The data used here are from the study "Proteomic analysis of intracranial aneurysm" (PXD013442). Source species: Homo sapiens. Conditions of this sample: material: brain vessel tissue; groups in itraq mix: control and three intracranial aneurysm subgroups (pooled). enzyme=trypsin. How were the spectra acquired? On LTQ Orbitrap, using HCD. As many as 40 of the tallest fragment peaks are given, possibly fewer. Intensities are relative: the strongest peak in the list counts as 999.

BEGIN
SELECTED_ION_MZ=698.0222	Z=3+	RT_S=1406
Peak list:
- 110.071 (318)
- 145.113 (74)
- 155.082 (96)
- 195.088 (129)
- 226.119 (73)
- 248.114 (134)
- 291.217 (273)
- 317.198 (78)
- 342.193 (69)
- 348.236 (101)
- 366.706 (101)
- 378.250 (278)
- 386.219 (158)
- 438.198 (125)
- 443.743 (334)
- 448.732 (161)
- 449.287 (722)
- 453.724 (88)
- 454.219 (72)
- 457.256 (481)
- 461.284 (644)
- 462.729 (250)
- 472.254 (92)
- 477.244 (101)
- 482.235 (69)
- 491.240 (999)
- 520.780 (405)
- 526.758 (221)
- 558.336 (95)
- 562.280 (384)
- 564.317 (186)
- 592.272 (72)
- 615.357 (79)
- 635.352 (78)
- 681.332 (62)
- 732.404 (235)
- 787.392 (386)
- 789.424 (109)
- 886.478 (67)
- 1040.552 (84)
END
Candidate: (itraq4)-ATC(pam)APQHGAPGPGPADASK(itraq4)
Estimated probability: 75%
Other contenders: -
Neutral mass: 2091.045 Da
Peaks accounted for:
ion	m/z
H immonium	110.071
int. PG	155.082
int. HG	195.088
int. PQ	226.119
y1	291.217
b2	317.198
y6++	366.706
y2	378.250
int. PGPAD	438.198
y8++	443.743
y3	449.287
b7-H2O++	453.724
b7-NH3++	454.219
b7++	462.729
y9++	472.254
b8-H2O++	482.235
b3	491.240
y10++	520.780
b9++	526.758
b4	562.280
y4	564.317
y5	635.352
y6	732.404
b6	787.392
y7	789.424
y8	886.478
y10	1040.552